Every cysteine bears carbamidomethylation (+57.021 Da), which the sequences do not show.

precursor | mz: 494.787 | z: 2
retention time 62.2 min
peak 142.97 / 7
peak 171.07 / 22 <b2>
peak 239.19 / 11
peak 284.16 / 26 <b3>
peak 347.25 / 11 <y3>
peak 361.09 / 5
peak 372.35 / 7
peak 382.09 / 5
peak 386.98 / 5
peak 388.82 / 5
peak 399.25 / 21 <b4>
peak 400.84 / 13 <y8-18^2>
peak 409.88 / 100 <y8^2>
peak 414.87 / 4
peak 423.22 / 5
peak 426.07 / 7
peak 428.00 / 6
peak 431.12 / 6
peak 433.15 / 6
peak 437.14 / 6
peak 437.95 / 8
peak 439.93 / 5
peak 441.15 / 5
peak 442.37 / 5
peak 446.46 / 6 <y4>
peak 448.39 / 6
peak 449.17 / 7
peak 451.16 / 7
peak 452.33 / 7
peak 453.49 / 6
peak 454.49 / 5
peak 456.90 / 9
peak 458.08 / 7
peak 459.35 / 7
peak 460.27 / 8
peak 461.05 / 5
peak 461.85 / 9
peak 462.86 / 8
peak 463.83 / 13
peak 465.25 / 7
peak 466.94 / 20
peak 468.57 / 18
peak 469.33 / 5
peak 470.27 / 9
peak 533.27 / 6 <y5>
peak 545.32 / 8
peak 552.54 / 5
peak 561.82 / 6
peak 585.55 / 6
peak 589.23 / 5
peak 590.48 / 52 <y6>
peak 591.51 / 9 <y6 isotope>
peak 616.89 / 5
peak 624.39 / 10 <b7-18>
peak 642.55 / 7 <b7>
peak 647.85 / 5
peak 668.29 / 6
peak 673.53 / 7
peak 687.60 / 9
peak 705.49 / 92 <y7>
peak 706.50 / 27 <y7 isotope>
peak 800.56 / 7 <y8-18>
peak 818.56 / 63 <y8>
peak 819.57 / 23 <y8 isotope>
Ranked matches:
1) GLIDGSVSIK [almost certain, 99%]
PTMs: none
Chemical formula: C43H77N11O15
Share of listed intensity explained: 60%
Protein match: Polymeric immunoglobulin receptor (PIGR, A0A8V1ACV0)
Protein's organism: Gallus gallus
Observed mass: 987.559 Da

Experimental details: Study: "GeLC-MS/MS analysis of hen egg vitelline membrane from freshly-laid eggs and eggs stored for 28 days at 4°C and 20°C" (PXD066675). Species sampled: Gallus gallus. The study asks how the proteome of the hen egg vitelline membrane changes during 28 days of egg storage at 4 °C and at 20 °C. Membranes from freshly laid eggs and from stored eggs were pooled (six pools of four eggs per condition) and analysed by label-free GeLC-MS/MS in technical triplicate. Sample conditions: strain: Lohmann Tradition laying hens; material: egg vitelline membrane; time: 28 days storage; treatment: storage at 4 °C. Proteins were subjected to digestion with trypsin. Instrument = LTQ Orbitrap Velos. Expect fragment mass errors of up to 0.5 m/z.